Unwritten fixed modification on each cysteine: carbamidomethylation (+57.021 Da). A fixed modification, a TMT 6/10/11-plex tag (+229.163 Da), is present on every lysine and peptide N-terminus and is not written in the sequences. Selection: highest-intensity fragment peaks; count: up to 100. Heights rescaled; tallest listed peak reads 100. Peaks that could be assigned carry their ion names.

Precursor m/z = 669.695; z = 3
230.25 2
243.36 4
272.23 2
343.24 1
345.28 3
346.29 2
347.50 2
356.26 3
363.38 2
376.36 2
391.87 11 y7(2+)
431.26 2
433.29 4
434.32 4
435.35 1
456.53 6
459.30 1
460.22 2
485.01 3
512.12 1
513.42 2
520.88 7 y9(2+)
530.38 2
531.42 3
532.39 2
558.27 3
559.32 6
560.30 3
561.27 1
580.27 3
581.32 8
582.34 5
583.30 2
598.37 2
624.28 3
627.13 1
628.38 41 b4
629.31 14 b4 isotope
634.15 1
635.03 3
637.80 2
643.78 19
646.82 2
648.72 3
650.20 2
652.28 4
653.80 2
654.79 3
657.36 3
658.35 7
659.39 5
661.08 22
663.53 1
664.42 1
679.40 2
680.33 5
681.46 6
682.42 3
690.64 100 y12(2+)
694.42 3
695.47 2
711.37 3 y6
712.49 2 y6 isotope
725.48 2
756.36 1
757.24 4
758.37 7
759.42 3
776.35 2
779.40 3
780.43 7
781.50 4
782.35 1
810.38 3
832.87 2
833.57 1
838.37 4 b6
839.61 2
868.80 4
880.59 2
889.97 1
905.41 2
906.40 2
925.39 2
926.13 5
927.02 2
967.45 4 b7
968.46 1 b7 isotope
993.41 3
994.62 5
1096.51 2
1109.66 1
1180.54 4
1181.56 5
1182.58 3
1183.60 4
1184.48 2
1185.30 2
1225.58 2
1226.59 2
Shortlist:
- LLGDPLEEEAPEGRPR (99%)
PTMs: only the fixed ones
Monoisotopic mass: 2006.0636 Da
Protein: EP300-interacting inhibitor of differentiation 2 (Eid2, Q6X7S9)
Observed mass: 2006.063 Da

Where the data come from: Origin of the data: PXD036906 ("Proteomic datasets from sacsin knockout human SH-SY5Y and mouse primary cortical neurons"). The sample was taken from Mus musculus. Protease used: trypsin. Method used for fragmentation: CID. Fragment masses are of low resolution, good to about 0.5 m/z.